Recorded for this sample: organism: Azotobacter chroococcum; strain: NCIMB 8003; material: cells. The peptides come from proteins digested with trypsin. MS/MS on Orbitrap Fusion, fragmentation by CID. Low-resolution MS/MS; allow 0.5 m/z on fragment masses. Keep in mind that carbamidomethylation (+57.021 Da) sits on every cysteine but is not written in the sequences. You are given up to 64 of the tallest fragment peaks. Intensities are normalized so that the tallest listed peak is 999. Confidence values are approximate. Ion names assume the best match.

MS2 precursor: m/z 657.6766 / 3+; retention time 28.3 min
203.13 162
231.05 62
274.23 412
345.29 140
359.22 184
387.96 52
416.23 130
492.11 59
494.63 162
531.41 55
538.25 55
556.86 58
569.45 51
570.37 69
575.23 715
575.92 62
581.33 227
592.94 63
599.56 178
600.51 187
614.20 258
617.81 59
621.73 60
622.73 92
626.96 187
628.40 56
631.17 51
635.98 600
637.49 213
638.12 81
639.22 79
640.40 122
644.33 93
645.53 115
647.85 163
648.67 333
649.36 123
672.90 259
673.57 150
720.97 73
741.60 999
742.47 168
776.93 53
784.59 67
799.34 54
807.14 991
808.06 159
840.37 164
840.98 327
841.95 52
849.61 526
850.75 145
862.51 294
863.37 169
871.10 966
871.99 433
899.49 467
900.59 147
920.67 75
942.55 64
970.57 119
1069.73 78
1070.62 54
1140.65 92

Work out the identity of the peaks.
274.23 -> y2 +VR, 531.41 -> y4 +KE, 644.33 -> y5 +I, 637.49 -> y10++, 672.90 -> y11++ +A, 741.60 -> y12++ +H, 494.63 -> y12+++, 807.14 -> y13++ +M, 871.10 -> y14++ +Q, 581.33 -> y14+++, 920.67 -> y15++ +V, 614.20 -> y15+++, 231.05 -> b2 +MV, 359.22 -> b3 +Q, 1069.73 -> b9, 720.97 -> b12++ +EEI, 849.61 -> b14++ +KE, 628.40 -> y10-H2O++, 840.37 -> b14-H2O++, 203.13 -> a2, 1070.62 -> b9 M+1

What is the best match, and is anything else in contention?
{"MVQMHANTREEIKEVR": "99%"}

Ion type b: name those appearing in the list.
b2, b3, b9, b12 and b14.